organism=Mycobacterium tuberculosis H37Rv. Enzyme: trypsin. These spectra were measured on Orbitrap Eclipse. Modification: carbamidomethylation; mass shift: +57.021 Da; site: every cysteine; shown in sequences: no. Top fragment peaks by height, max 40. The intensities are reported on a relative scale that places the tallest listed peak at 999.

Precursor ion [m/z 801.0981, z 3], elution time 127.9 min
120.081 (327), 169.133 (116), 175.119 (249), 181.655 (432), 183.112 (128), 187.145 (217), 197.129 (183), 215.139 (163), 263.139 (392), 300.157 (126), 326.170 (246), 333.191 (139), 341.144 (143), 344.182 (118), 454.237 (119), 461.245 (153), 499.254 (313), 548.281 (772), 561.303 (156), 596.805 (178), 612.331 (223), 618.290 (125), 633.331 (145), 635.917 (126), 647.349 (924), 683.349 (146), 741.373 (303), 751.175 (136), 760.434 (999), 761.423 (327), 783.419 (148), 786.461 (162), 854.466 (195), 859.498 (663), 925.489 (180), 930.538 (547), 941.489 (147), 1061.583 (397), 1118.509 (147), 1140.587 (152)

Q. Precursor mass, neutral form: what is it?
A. By the relation M = (m/z − 1.00728) × 3, M is 2400.272 Da.

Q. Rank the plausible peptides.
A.
1. AAQDLLELANTSLMAVLVSQASR (confidence 99%)

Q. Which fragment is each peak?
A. 175.119 is y1, 333.191 is y3, 461.245 is y4, 499.254 is b5, 548.281 is y5, 612.331 is b6, 647.349 is y6, 741.373 is b7, 760.434 is y7, 854.466 is b8, 859.498 is y8, 925.489 is b9, 930.538 is y9, 1061.583 is y10, 1140.587 is b11

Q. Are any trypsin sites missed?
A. No missed cleavages.

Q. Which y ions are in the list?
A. y1, y3, y4, y5, y6, y7, y8, y9 and y10.

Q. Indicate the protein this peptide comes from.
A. HTH-type transcriptional regulator Mce2R (mce2R, P9WMG5), residues 217 to 239.

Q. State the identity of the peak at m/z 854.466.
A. m/z 854.466 is b8: the first 8 residues (AAQDLLEL), charge 1+.